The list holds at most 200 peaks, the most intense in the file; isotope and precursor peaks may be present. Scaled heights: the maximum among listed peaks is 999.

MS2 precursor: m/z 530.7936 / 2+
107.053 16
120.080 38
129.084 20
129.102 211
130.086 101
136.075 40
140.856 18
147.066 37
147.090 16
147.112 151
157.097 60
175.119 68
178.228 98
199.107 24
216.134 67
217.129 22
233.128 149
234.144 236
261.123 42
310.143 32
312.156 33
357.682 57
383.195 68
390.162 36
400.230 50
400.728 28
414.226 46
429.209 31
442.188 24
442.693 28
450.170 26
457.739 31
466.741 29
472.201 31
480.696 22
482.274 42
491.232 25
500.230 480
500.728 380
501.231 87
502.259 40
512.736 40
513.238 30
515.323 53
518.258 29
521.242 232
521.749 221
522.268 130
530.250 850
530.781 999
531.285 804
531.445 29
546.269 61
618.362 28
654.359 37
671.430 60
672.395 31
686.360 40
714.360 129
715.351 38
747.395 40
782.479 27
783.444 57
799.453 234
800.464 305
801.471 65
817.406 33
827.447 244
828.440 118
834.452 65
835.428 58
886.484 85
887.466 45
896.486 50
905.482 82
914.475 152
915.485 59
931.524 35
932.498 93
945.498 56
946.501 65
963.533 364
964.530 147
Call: PYERPALSK
Posterior probability: 99%
Modified residues: none
Elemental formula: C48H77N13O14
Theoretical neutral mass: 1059.5713 Da
Precursor mass error: +1.3 ppm
Share of listed intensity explained: 36%
Backbone bonds with an ion: 7 of 8
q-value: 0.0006
Observed mass: 1059.573 Da
Peaks accounted for: y1-H2O (129.102) | y1-NH3 (130.086) | Imm-Y (136.075) | y1 (147.112) | y2-H2O (216.134) | a2 (233.128) | y2 (234.144) | b2 (261.123) | b6 2+ (357.682) | b3 (390.162) | b7 2+ (414.226) | b8 2+ (457.739) | y8 2+ (482.274) | y5 (515.323) | b4 (546.269) | y6 (671.430) | a6 (686.360) | b6 (714.360) | y7-NH3 (783.444) | a7 (799.453) | y7 (800.464) | y7 isotope (801.471) | b7 (827.447) | a8 (886.484) | b8 (914.475) | b8 isotope (915.485) | y8-H2O (945.498) | y8-NH3 (946.501) | y8 (963.533) | y8 isotope (964.530)

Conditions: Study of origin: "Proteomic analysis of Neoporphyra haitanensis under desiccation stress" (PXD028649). The sample was prepared from Pyropia haitanensis. The sample: material: thalli; treatment: desiccation to 5% relative water content. Protein digestion was performed with trypsin. The peptide ions were fragmented by HCD; the mass spectrometer was Orbitrap Fusion Lumos.